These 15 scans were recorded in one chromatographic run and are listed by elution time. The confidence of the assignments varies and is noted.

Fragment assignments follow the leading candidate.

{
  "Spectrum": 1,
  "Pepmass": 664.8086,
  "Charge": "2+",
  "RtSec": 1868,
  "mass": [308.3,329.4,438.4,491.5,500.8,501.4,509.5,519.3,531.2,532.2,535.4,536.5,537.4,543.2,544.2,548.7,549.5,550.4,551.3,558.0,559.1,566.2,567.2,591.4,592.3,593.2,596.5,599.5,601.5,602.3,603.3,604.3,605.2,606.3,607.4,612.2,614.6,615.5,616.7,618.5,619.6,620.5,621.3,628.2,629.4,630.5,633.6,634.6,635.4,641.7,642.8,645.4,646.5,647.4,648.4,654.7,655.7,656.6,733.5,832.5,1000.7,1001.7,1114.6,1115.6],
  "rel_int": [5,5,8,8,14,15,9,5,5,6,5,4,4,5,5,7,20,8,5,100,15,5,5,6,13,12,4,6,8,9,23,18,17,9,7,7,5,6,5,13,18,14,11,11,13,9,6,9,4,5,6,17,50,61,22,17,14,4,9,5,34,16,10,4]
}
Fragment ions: y(4) (618.5) | y(5) +D (733.5) | y(6) +V (832.5) | y(8) +PA (1000.7) | y(8)++ (500.8) | y(9) +N (1114.6) | y(9)++ (558.0) | y(10)++ +I (614.6) | b(3) +TIN (329.4) | b(6) +PAV (596.5) | y(4)-NH3 (601.5) | y(8) isotope (1001.7) | y(9) isotope (1115.6)
Best candidate: TINPAVDHC(pam)C(cam)K 0.65
Neutral mass: 1327.603 Da

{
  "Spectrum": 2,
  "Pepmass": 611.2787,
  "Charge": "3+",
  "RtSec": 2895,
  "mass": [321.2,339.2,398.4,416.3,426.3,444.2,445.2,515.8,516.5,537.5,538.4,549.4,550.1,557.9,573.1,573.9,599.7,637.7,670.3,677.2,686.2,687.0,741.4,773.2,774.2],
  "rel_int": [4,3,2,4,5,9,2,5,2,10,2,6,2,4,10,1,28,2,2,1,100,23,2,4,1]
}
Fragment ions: y(9)++ (537.5) | y(10)++ +A (573.1) | y(11)++ +E (637.7) | y(12)++ +P (686.2) | y(13)++ +C(pam) (773.2) | y(13)+++ (515.8) | y(14)+++ +T (549.4) | b(4)-H2O (444.2) | b(4)-H2O isotope (445.2)
Best candidate: EGTC(pam)PEAPTDEC(cam)KPVK 0.40
Neutral mass: 1830.814 Da

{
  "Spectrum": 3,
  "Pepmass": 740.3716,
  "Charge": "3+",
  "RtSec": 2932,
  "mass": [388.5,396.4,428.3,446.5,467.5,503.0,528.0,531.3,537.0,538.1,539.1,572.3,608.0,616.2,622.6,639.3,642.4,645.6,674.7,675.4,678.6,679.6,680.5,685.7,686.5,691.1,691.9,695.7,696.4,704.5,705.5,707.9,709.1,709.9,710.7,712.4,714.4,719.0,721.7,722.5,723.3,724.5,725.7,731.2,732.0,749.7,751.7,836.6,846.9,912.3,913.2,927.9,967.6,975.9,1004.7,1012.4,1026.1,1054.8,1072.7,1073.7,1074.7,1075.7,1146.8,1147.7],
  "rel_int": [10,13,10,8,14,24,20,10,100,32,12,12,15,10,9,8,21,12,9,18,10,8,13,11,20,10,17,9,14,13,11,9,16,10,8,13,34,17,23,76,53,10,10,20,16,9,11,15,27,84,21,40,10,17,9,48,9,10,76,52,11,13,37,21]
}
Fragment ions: y(4) (388.5) | y(6) +EK (645.6) | y(11) (1072.7) | y(11)++ (537.0) | y(12)++ +A (572.3) | y(13)++ +A (608.0) | y(19)++ (912.3) | b(4) (396.4) | b(7) +PQQ (749.7) | b(8) +S (836.6) | b(10) +PA (1004.7) | b(11) +A (1075.7) | b(12) +A (1146.8) | b(13)++ +P (622.6) | y(11) isotope (1073.7) | b(12) isotope (1147.7)
Best candidate: APVQPQQSPAAAPGGTDEKPSGK selected as M+1 0.40; else APVQPQQ(deam)SPAAAPGGTDEKPSGK 0.20; else APVQPQ(deam)QSPAAAPGGTDEKPSGK 0.15
Neutral mass: 2218.093 Da (M+1 peak)

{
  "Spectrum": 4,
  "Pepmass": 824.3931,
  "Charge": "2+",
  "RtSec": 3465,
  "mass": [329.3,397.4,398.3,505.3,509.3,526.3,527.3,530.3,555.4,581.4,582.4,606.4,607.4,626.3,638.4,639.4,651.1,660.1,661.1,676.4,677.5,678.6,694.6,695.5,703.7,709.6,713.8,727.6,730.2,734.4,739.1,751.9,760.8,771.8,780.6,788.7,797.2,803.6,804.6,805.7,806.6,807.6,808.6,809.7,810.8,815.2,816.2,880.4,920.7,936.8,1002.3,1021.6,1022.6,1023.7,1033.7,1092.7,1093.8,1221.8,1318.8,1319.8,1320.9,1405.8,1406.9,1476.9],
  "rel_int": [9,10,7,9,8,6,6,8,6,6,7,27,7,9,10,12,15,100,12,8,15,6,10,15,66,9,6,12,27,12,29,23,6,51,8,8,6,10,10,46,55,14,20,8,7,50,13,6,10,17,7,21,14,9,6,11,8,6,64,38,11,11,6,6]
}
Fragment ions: y(4) (505.3) | y(5) +T (606.4) | y(6) +Q (734.4) | y(9) +TVS (1021.6) | y(10) +A (1092.7) | y(11) +E (1221.8) | y(12) +P (1318.8) | y(12)++ (660.1) | y(13) +S (1405.8) | y(13)++ (703.7) | y(14) +A (1476.9) | y(14)++ (739.1) | y(15)++ +V (788.7) | b(4) (329.3) | b(6) +PE (555.4) | b(7) +A (626.3) | y(7)-H2O (803.6) | y(12)-H2O++ (651.1) | y(13)-H2O++ (694.6) | y(14)-H2O++ (730.2) | b(9)-H2O (808.6) | parent-H2O++ (815.2) | y(5) isotope (607.4) | b(9)-H2O isotope (809.7) | y(9) isotope (1022.6) | y(10) isotope (1093.8) | y(12) isotope (1319.8) | y(13) isotope (1406.9)
Best candidate: AVASPEATVSQTDENK selected as M+1 0.90
Calculated monoisotopic mass: 1645.7795 Da | Cleavages seen: 10 of 15 | Neutral mass: 1646.772 Da (M+1 peak)

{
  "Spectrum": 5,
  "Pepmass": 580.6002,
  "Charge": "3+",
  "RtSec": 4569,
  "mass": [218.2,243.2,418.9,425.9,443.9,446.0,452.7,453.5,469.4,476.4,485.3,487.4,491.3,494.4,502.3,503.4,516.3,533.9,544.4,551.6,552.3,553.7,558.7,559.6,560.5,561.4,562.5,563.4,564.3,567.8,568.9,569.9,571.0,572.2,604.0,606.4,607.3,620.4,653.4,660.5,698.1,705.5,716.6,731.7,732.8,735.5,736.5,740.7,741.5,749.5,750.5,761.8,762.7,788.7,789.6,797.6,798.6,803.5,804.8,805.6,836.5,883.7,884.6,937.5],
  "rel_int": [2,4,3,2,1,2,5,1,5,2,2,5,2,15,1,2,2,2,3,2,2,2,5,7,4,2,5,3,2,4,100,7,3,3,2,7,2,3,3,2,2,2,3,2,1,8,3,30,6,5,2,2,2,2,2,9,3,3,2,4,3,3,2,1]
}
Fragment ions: y(5) (606.4) | y(6) +E (735.5) | y(7) +T (836.5) | y(7)++ (418.9) | y(8) +T (937.5) | y(8)++ (469.4) | y(9)++ +E (533.9) | y(10)++ +A (568.9) | y(13)++ +C(pam)VS (749.5) | b(2) +IE (243.2) | b(4) +C(pam)V (516.3) | b(7) +SAE (803.5) | b(14)++ (797.6) | y(13)-H2O++ (740.7) | b(9)-H2O++ (494.4) | y(5) isotope (607.3) | y(6) isotope (736.5)
Best candidate: IEC(pam)VSAETTEDC(cam)IAK 0.70
Neutral mass: 1738.779 Da

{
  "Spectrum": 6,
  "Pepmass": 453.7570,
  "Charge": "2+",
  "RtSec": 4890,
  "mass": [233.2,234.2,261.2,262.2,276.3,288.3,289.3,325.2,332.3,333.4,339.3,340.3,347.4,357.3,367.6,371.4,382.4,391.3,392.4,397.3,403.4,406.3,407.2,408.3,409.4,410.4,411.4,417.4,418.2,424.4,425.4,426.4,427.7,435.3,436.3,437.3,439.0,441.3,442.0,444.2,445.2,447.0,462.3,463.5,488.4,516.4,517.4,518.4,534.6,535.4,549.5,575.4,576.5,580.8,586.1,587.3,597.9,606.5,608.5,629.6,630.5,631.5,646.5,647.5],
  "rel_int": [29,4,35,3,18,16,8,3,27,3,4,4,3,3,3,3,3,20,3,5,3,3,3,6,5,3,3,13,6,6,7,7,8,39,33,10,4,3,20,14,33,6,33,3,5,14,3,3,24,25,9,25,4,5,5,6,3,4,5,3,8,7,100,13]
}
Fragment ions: y(2) +TR (276.3) | y(3) +N(deam) (391.3) | y(4) +A (462.3) | y(5) +L (575.4) | y(5)++ (288.3) | y(6) +A (646.5) | b(2) +LF (261.2) | b(3) +A (332.3) | b(5) +LA (516.4) | a(2) (233.2) | parent-H2O++ (445.2) | y(3) isotope (392.4) | y(4) isotope (463.5) | b(5) isotope (517.4) | y(5) isotope (576.5) | y(6) isotope (647.5)
Best candidate: LFALAN(deam)TR 0.98
Calculated monoisotopic mass: 905.4971 Da | Error: +2.6 ppm | Cleavages seen: 5 of 7 | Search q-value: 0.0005 | Neutral mass: 905.499 Da

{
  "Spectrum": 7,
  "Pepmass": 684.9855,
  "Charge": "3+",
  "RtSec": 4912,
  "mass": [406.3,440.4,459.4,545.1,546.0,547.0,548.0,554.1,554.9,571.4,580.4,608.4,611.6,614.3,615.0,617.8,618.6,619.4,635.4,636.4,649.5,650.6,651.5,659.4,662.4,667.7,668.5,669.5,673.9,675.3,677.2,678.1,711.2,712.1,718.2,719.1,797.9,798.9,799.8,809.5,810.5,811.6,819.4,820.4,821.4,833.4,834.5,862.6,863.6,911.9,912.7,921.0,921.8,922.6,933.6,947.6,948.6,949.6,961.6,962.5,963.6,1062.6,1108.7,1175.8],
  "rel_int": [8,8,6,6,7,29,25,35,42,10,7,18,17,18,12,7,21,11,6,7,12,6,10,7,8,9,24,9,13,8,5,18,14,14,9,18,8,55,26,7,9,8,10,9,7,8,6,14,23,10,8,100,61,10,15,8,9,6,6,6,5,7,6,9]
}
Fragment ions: y(6) (649.5) | y(7) +C(cam) (809.5) | y(10)++ +PSI (554.1) | y(11)++ +K (617.8) | y(13)++ +SL (718.2) | y(14)++ +C(cam) (797.9) | y(15)++ +E (862.6) | b(7) (819.4) | b(8) +K (947.6) | y(6) isotope (650.6)
Best candidate: DVDEC(cam)SLKPSIC(cam)GTAVC(pam)K 0.65
Neutral mass: 2051.935 Da

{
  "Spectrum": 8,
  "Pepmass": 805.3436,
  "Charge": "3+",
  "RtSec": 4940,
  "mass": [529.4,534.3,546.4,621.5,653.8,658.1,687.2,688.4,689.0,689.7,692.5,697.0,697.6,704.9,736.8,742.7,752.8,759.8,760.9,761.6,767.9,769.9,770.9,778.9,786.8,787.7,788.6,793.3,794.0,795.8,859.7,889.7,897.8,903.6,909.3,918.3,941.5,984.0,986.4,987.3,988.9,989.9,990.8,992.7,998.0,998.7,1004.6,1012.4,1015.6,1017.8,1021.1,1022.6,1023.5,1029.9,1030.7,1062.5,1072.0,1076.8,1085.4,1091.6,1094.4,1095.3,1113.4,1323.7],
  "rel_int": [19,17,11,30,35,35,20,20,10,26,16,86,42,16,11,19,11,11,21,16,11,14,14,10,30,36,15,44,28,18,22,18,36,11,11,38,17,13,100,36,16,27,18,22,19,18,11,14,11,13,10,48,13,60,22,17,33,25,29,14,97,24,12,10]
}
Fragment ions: y(4) (534.3) | y(5) +S (621.5) | y(6) +A (692.5) | y(9) +GDQ (992.7) | y(10) +V (1091.6) | y(10)++ (546.4) | y(13)++ +PGF (697.0) | y(14)++ +Q (760.9) | y(16)++ +PC(cam) (889.7) | y(17)++ +G (918.3) | y(18)++ +C(cam) (998.0) | b(9) (1022.6) | b(12) +PGF (1323.7) | b(17)++ (897.8) | b(9) isotope (1023.5)
Best candidate: GSFQC(cam)GPC(cam)QPGFVGDQASGC(cam)QR(me) 0.40
Neutral mass: 2413.009 Da

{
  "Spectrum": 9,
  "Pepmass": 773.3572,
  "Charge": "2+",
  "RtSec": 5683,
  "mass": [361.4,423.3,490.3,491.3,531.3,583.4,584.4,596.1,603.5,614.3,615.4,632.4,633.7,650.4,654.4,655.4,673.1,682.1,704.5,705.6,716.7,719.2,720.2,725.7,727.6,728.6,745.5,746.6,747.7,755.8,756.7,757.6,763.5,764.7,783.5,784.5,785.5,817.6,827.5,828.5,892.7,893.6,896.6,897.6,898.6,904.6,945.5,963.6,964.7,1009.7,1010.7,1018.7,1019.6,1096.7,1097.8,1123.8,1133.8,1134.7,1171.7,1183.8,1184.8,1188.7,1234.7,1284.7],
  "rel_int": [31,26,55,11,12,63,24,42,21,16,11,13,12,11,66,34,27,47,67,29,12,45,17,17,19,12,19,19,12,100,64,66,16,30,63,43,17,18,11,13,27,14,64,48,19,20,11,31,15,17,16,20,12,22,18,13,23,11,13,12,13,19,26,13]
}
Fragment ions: y(3) +TFR (423.3) | y(4) +C(cam) (583.4) | y(5) +A (654.4) | y(6) +E (783.5) | y(7) +L (896.6) | y(8) +L (1009.7) | y(9) +S (1096.7) | y(10) +S (1183.8) | y(11) +T (1284.7) | b(6) (650.4) | b(7) +L (763.5) | b(8) +E (892.7) | b(9) +A (963.6) | b(6)-H2O (632.4) | b(7)-H2O (745.5) | b(9)-H2O (945.5) | parent-H2O++ (764.7) | y(4) isotope (584.4) | y(5) isotope (655.4) | b(8) isotope (893.6) | b(9) isotope (964.7) | y(9) isotope (1097.8)
Best candidate: C(pam)STSSLLEAC(cam)TFR 0.70
Neutral mass: 1544.700 Da

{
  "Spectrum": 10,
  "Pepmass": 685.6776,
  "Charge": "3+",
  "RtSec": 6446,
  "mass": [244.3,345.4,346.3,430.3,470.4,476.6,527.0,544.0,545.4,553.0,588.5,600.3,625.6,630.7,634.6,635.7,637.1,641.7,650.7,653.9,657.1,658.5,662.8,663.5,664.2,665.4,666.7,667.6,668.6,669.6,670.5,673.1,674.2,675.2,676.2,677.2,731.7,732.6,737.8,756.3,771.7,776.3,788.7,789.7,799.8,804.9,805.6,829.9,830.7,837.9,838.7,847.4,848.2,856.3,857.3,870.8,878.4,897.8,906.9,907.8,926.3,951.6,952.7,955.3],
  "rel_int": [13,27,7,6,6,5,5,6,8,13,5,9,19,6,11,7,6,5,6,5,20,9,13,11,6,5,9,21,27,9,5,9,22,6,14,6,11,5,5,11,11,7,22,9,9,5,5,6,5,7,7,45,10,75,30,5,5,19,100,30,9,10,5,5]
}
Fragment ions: y(2) +PK (244.3) | y(3) +T (345.4) | y(5) +SL (545.4) | y(6) +W (731.7) | y(7) +G (788.7) | y(8) +Y (951.6) | y(8)++ (476.6) | y(9)++ +T (527.0) | y(11)++ +C(cam)L (663.5) | b(9)++ (553.0) | b(10)++ +Y (634.6) | b(12)++ +GW (756.3) | b(13)++ +S (799.8) | b(14)++ +L (856.3) | b(15)++ +T (906.9) | b(4)-H2O (470.4) | b(10)-H2O++ (625.6) | b(15)-H2O++ (897.8) | y(6) isotope (732.6) | y(7) isotope (789.7) | y(8) isotope (952.7)
Best candidate: KTEEVE(me)C(cam)LTYGWSLTPK 0.35; else KTEE(me)VEC(cam)LTYGWSLTPK 0.25; else KTE(me)EVEC(cam)LTYGWSLTPK 0.25
Neutral mass: 2054.011 Da

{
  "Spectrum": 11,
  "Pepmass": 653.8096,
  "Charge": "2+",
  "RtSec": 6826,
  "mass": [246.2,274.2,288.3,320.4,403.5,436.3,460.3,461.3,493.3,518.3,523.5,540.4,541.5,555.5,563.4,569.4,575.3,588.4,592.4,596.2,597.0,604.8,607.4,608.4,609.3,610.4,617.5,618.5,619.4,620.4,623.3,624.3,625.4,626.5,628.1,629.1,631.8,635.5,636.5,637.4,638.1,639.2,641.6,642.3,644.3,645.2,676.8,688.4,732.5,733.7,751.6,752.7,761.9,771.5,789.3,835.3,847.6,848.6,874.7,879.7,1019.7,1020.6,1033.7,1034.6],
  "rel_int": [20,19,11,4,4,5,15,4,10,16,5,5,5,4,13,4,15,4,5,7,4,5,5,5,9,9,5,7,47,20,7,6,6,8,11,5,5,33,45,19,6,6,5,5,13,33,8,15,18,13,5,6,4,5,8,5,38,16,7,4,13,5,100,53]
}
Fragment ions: y(2) +LR (288.3) | y(3) +D (403.5) | y(4) +D (518.3) | y(5) +T (619.4) | y(6) +L (732.5) | y(7) +D (847.6) | y(8) +W (1033.7) | b(2) +C(pam)V (274.2) | b(3) +W (460.3) | b(4) +D (575.3) | b(5) +L (688.4) | b(6)-H2O (771.5) | a(2) (246.2) | parent-H2O++ (645.2) | b(3) isotope (461.3) | y(5) isotope (620.4) | y(7) isotope (848.6) | y(8) isotope (1034.6)
Best candidate: C(pam)VWDLTDDLR 0.75
Neutral mass: 1305.605 Da

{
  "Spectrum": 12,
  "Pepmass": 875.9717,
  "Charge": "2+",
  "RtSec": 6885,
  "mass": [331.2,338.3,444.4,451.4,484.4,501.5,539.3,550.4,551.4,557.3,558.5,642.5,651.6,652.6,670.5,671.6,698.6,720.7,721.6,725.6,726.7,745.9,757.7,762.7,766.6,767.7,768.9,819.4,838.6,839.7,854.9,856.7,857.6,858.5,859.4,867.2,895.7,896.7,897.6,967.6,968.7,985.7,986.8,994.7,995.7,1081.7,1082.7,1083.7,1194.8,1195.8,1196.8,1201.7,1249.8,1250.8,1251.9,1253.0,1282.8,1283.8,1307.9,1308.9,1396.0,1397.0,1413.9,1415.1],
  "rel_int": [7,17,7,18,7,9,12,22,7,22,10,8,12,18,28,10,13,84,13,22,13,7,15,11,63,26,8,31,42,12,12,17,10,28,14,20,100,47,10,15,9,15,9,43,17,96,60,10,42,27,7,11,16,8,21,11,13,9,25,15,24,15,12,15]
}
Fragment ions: y(2) +YR (338.3) | y(3) +I (451.4) | y(4) +V (550.4) | y(5) +T (651.6) | y(6) +N(deam) (766.6) | y(7) +E (895.7) | y(8) +V (994.7) | y(9) +S (1081.7) | y(10) +L (1194.8) | y(11) +L (1307.9) | b(3) +SQD (331.2) | b(4) +I (444.4) | b(5) +L (557.3) | b(6) +L (670.5) | b(7) +S (757.7) | b(8) +V (856.7) | b(9) +E (985.7) | b(11) +N(deam)T (1201.7) | b(13) +VI (1413.9) | b(6)-H2O (652.6) | b(8)-H2O (838.6) | b(9)-H2O (967.6) | b(12)-H2O (1282.8) | b(13)-H2O (1396.0) | a(6) (642.5) | parent-H2O++ (867.2) | y(4) isotope (551.4) | b(5) isotope (558.5) | b(6) isotope (671.6) | y(6) isotope (767.7) | b(8)-H2O isotope (839.7) | b(8) isotope (857.6) | y(7) isotope (896.7) | b(9)-H2O isotope (968.7) | b(9) isotope (986.8) | y(8) isotope (995.7) | y(9) isotope (1082.7) | y(10) isotope (1195.8) | y(11) isotope (1308.9) | b(13)-H2O isotope (1397.0)
Best candidate: SQDILLSVEN(deam)TVIYR 0.90
Calculated monoisotopic mass: 1749.9149 Da | Error: +8.0 ppm | Cleavages seen: 11 of 14 | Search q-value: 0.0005 | Neutral mass: 1749.929 Da

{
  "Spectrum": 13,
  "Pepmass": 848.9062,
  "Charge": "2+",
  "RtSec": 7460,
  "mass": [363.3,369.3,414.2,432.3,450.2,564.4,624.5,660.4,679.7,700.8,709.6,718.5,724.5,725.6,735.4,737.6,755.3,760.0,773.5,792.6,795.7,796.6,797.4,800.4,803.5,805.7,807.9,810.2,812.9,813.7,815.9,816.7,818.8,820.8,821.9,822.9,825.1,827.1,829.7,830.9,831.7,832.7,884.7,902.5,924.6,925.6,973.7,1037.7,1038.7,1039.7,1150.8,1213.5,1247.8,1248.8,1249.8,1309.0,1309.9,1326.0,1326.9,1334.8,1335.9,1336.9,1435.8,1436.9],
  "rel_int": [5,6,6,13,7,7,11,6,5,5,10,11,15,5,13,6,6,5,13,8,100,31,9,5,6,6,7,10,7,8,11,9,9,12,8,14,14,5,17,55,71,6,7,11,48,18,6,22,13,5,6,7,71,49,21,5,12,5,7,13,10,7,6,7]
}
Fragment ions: y(4) (564.4) | y(5) +C(cam) (724.5) | y(6) +A (795.7) | y(7) +E (924.6) | y(8) +L (1037.7) | y(9) +L (1150.8) | y(10) +P (1247.8) | y(10)++ (624.5) | y(11) +S (1334.8) | y(12) +T (1435.8) | y(12)++ (718.5) | b(3) +C(pam)ST (363.3) | b(4) +S (450.2) | b(6) +PL (660.4) | b(7) +L (773.5) | b(8) +E (902.5) | b(9) +A (973.7) | y(12)-H2O++ (709.6) | b(4)-H2O (432.3) | b(8)-H2O (884.7) | y(5) isotope (725.6) | y(6) isotope (796.6) | y(7) isotope (925.6) | y(8) isotope (1038.7) | y(10) isotope (1248.8) | y(11) isotope (1335.9) | y(12) isotope (1436.9)
Best candidate: C(pam)STSPLLEAC(cam)EFLR 0.70
Neutral mass: 1695.798 Da

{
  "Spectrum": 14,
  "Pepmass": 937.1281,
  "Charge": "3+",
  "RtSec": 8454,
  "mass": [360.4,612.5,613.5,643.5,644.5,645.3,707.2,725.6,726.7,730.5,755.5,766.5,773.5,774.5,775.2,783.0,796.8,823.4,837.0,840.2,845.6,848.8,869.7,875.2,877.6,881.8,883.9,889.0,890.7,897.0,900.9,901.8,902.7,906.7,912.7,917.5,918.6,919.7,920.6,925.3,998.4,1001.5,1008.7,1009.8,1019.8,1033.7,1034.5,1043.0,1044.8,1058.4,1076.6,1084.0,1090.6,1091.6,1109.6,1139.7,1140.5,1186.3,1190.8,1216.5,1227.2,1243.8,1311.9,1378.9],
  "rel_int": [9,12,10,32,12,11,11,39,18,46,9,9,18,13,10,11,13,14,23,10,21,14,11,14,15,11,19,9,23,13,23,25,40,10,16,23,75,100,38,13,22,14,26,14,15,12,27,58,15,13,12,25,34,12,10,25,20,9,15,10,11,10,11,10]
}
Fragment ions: y(3) +NAR (360.4) | y(6) +PSV (643.5) | y(7) +S (730.5) | y(8) +D (845.6) | y(9) +Y (1008.7) | y(18)++ (1043.0) | y(22)++ (1227.2) | b(6) (612.5) | b(7) +I (725.6) | b(16)++ (901.8) | y(6) isotope (644.5) | b(7) isotope (726.7) | y(9) isotope (1009.8)
Best candidate: VEQIAAIAQELN(deam)ELDYYDSPSVNAR 0.55; else VEQIAAIAQ(deam)ELNELDYYDSPSVNAR 0.20; else VEQIAAIAQELNELDYYDSPSVNAR selected as M+1 0.10
Neutral mass: 2808.362 Da

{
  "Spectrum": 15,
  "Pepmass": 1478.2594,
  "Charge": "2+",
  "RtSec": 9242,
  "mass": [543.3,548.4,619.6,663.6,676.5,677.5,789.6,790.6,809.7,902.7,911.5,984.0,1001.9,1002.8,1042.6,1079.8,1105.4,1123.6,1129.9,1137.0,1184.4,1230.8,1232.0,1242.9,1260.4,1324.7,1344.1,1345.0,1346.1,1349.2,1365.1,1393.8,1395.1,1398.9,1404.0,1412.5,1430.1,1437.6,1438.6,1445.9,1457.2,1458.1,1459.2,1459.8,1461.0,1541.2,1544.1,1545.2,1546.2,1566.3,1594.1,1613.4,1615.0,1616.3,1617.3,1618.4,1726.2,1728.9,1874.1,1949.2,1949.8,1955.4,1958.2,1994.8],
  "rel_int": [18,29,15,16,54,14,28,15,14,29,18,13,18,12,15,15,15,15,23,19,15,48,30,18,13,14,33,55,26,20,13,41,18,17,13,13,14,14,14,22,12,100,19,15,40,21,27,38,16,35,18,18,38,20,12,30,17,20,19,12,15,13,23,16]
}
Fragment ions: y(5) (548.4) | y(6) +A (619.6) | y(7) +G (676.5) | y(8) +L (789.6) | y(9) +L (902.7) | y(11) +QV (1129.9) | y(12) +T (1230.8) | y(13) +L (1344.1) | y(15) +SL (1544.1) | y(16) +A (1615.0) | b(6) (663.6) | b(10)-H2O (1123.6) | b(12)-NH3 (1324.7) | y(7) isotope (677.5) | y(8) isotope (790.6) | y(12) isotope (1232.0)
Best candidate: VETN(deam)M(ox)AFSPFSIASLLTQVLLGAGENTK 0.55; else VETN(deam)MAFSP(ox)FSIASLLTQVLLGAGENTK 0.10
Neutral mass: 2954.504 Da

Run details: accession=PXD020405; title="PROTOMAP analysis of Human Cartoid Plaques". Sample species: Homo sapiens. The sample: material: carotid atherosclerotic plaque tissue; clinical group: carotid atherosclerosis; method: SDS-PAGE in-gel tryptic digest, label-free LC-MS/MS; fraction: gel band 6. Proteolytic enzyme: trypsin. Fragmented by CID. Fragments were measured at unit resolution, so match them within 0.5 m/z.